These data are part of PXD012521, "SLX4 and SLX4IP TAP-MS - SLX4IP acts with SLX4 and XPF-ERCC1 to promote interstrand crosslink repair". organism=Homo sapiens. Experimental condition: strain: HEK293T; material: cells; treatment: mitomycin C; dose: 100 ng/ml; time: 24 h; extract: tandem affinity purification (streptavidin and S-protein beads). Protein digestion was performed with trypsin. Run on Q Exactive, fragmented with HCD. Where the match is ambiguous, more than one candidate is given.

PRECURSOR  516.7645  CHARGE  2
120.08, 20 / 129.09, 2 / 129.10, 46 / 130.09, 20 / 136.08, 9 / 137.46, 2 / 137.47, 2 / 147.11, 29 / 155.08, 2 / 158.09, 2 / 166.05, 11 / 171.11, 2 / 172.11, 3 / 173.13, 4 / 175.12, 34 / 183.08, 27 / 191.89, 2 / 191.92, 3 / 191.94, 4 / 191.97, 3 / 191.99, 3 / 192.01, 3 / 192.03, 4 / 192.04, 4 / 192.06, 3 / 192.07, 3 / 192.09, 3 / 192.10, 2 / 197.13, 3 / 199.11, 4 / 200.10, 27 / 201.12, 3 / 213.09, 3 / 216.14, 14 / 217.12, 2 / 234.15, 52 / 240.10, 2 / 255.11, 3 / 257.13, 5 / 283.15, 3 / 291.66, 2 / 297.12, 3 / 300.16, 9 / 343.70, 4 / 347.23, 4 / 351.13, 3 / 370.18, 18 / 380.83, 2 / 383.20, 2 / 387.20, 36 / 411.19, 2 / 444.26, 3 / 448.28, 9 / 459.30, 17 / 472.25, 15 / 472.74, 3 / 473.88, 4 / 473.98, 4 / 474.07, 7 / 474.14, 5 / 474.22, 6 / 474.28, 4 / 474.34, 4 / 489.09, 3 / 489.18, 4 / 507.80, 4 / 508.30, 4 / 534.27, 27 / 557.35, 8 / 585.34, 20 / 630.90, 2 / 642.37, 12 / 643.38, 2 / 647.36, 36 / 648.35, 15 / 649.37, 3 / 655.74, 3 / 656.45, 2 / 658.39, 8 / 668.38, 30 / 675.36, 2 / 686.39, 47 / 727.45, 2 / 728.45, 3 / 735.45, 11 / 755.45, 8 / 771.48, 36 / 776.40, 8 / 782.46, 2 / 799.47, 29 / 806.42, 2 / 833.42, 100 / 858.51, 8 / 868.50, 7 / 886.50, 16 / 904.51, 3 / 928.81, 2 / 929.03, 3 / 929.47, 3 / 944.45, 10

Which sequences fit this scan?
1. AQGELFPDR | 99%

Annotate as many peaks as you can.
833.42: y7
387.20: y3
647.36: y5
175.12: y1
183.08: b2-NH3
200.10: b2
534.27: y4
120.08: imm(F)
370.18: y3-NH3
944.45: y8-NH3
300.16: GEL internal
776.40: y6
257.13: b3
172.11: a2
240.10: b3-NH3
158.09: y1-NH3
Probable co-eluting peptide: DRSILTLSK/2 at m/z 516.81, with y1 147.11, y2 234.15, y3 347.23, y4 448.28, b5 585.34, b6 686.39, b7 799.47, b8 886.50